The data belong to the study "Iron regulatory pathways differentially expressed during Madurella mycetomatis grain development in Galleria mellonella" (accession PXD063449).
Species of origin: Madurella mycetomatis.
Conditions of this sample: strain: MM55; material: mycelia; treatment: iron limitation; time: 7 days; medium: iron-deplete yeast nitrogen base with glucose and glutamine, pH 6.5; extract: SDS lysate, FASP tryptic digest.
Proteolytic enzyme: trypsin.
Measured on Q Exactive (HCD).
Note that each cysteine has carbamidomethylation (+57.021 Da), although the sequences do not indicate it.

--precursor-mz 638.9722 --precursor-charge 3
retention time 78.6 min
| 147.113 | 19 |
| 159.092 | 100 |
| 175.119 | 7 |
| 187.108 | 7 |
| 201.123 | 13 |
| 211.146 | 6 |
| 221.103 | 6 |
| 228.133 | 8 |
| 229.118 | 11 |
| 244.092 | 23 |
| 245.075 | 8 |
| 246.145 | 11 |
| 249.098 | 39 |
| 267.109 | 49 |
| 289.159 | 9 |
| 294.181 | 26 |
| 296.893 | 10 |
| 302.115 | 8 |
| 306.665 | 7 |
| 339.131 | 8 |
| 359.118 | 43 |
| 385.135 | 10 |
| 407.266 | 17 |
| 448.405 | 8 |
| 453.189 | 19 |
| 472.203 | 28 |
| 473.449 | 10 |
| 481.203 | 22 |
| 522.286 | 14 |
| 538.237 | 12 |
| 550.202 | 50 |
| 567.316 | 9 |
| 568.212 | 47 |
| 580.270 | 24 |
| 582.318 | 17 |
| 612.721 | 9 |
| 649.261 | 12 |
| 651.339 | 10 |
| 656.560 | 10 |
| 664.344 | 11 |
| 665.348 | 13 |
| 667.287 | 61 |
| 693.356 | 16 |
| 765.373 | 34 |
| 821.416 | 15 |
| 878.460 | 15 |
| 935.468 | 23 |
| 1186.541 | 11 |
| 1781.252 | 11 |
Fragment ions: 147.113 -> y1 +K; 294.181 -> y2 +F; 407.266 -> y3 +L; 522.286 -> y4 +D; 651.339 -> y5 +E; 765.373 -> y6 +N; 878.460 -> y7 +I; 267.109 -> b2 +EH; 453.189 -> b3 +W; 568.212 -> b4 +D; 667.287 -> b5 +V; 665.348 -> y11-H2O(2+); 249.098 -> b2-H2O; 550.202 -> b4-H2O; 201.123 -> internal-DL-CO; 228.133 -> internal-IN; 229.118 -> internal-DL; 244.092 -> internal-NE; 245.075 -> internal-ED; 302.115 -> internal-WD; 359.118 -> internal-NED; 472.203 -> internal-INED; 538.237 -> internal-HWDV; 159.092 -> imm(W)
Rank 1: EHWDVPSWINEDLFK [0.99]
PTMs: none | Chemical formula: C90H123N21O26 | Share of listed intensity explained: 69% | Bonds covered: 11 of 14 | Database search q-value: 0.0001 | Protein's organism: Madurella mycetomatis | Observed mass: 1913.895 Da | Order taken from the database: E1-H2, P6-W8